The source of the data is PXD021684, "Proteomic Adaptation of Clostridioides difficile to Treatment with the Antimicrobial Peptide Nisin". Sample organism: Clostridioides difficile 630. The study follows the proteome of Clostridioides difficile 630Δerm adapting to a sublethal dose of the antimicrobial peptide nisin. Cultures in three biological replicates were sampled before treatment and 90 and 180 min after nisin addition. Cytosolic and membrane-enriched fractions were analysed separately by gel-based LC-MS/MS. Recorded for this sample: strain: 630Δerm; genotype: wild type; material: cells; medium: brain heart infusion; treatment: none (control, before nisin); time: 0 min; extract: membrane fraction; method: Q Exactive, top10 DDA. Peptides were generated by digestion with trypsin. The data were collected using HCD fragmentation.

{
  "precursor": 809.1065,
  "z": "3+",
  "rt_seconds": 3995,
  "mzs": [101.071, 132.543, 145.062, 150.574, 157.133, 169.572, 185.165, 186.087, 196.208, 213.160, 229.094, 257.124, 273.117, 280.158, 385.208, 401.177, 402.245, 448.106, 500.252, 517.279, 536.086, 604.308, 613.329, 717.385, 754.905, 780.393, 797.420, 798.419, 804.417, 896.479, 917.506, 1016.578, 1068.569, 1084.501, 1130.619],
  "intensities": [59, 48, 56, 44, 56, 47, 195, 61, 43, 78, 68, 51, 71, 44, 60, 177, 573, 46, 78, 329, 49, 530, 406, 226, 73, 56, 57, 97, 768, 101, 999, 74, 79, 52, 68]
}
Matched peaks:
402.245,y4
517.279,y5
604.308,y6
717.385,y7
804.417,y8
917.506,y9
1016.578,y10
1130.619,y11
213.160,b2
613.329,b6
797.420,b8
1068.569,b11
500.252,y5-NH3
780.393,b8-NH3
185.165,a2
145.062,int. SG
186.087,int. GQ
229.094,int. NN
257.124,int. QQ
273.117,int. SGQ
385.208,int. PSIS
401.177,int. SGQQ
101.071,immonium Q
Best match: VISGQQPSISALNNVLSLSN[Deamidated]GIGR (very high)
Mods: deamidation on N20
Intensity explained: 88%
Backbone bonds with an ion: 12 of 23
Species: Clostridioides difficile
Residues the ladder does not order: V1-I2, S3-Q6, P7-S8, I9-A11, L12-N13, G21-R24